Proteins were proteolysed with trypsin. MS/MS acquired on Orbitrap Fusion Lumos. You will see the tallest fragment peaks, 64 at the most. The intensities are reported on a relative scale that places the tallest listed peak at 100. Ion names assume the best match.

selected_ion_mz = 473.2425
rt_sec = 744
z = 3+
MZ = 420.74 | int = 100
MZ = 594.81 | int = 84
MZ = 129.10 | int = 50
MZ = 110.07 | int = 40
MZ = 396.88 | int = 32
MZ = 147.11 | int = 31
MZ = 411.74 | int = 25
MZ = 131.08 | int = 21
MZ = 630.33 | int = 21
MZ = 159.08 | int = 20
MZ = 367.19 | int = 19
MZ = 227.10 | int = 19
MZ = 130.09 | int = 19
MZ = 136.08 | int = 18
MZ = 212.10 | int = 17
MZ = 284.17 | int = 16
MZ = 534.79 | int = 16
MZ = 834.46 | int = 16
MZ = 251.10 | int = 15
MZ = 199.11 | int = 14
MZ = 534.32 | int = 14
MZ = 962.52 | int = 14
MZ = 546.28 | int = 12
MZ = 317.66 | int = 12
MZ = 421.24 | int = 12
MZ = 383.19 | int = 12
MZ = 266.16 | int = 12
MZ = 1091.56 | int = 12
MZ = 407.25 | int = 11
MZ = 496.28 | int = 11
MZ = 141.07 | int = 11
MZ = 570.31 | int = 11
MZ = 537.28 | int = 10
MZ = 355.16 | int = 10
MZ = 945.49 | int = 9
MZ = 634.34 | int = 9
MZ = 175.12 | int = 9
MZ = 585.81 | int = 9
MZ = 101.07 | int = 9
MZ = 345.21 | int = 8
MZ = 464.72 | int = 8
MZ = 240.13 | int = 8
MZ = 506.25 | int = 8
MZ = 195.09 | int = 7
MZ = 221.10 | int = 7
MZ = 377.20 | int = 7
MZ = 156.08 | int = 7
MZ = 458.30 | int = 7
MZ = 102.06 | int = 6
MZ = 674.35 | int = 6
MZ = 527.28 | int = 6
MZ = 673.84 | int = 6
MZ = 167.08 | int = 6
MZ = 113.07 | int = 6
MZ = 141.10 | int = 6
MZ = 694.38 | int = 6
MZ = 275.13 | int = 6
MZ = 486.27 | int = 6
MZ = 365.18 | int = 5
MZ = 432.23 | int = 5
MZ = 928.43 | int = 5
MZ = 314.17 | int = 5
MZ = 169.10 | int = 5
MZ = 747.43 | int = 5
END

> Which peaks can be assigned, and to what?
594.81 y10 2+, 129.10 y1-H2O, 396.88 y10 3+, 147.11 y1, 131.08 a2, 630.33 y11 2+, 159.08 b2, 130.09 y1-NH3, 212.10 b3-H2O, 834.46 y7, 962.52 y8, 546.28 y9 2+, 1091.56 y9, 141.07 b2-H2O, 537.28 y9-H2O 2+, 355.16 internal-PEQ, 945.49 y8-NH3, 634.34 y5, 585.81 y10-H2O 2+, 101.07 imm(Q), 506.25 y4, 377.20 y3, 102.06 imm(E), 674.35 y12 2+ isotope, 673.84 y12 2+, 747.43 y6

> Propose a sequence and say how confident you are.
ASAPEQSLKETEK
Estimated confidence: secure